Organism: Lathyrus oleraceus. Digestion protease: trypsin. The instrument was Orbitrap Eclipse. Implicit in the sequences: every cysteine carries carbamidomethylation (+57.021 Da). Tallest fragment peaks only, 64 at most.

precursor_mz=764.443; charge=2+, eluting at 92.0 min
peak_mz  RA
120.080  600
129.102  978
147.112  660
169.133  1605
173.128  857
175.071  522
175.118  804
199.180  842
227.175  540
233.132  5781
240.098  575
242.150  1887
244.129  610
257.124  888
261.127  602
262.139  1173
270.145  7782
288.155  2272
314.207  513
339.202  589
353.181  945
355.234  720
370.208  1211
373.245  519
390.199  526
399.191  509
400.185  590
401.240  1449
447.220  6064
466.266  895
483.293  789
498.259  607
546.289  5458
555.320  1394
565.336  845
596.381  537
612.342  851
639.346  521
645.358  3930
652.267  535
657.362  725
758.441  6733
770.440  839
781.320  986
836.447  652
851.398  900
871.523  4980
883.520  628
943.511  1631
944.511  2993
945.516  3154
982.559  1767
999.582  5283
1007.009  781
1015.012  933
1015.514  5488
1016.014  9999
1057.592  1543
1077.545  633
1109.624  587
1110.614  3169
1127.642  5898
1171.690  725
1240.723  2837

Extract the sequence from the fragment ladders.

The precursor at m/z 764.443 with charge 2+ has a neutral mass of 1526.871 Da.

The y-ion series, read from the C-terminus, with a start of 19.018 (water plus a proton):
y1 147.112: +128.094 = K
y2 262.139: +115.027 = D
y3 390.199: +128.060 = Q
y4 447.220: +57.021 = G
y5 546.289: +99.069 = V
y6 645.358: +99.069 = V
y7 758.441: +113.083 = L/I
y8 871.523: +113.082 = L/I
y9 999.582: +128.059 = Q
y10 1127.642: +128.060 = Q
y11 1240.723: +113.081 = L/I
From the last y ion to the whole peptide (MH+): 287.16 = a gap (could be M + R, in either order)

Starting from a proton (1.007), the b series reads from the N-terminus:
b2 175.071: +174.064 = a gap consistent with S + S
b3 288.155: +113.084 = L/I
b4 401.240: +113.085 = L/I
b6 657.362: +256.122 = a gap consistent with Q + Q
b7 770.440: +113.078 = L/I
b8 883.520: +113.080 = L/I

Sequence with mass gaps: [174.064 Da]LLQQLLVVGQDK. Mass does not tell L from I, so L stands for either.

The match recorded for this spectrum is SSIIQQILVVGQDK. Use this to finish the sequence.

174.064 = SS (calculated 174.064)
Whole peptide: calculated 1526.867 Da, measured 1526.871.

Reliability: 99%
Peak assignments: 129.102 (y1-18); 147.112 (y1); 175.071 (b2); 199.180 (internal-II-28); 227.175 (internal-II); 242.150 (internal-IQ); 244.129 (y2-18); 257.124 (internal-QQ); 262.139 (y2); 270.145 (b3-18); 288.155 (b3); 314.207 (internal-SII); 355.234 (internal-IIQ); 370.208 (internal-IQQ); 373.245 (a4); 390.199 (y3); 400.185 (internal-VGQD); 401.240 (b4); 447.220 (y4); 483.293 (internal-IIQQ); 546.289 (y5); 555.320 (y10-18^2); 639.346 (b6-18); 645.358 (y6); 657.362 (b6); 758.441 (y7); 770.440 (b7); 871.523 (y8); 883.520 (b8); 982.559 (y9-17); 999.582 (y9); 1109.624 (y10-18); 1110.614 (y10-17); 1127.642 (y10); 1240.723 (y11)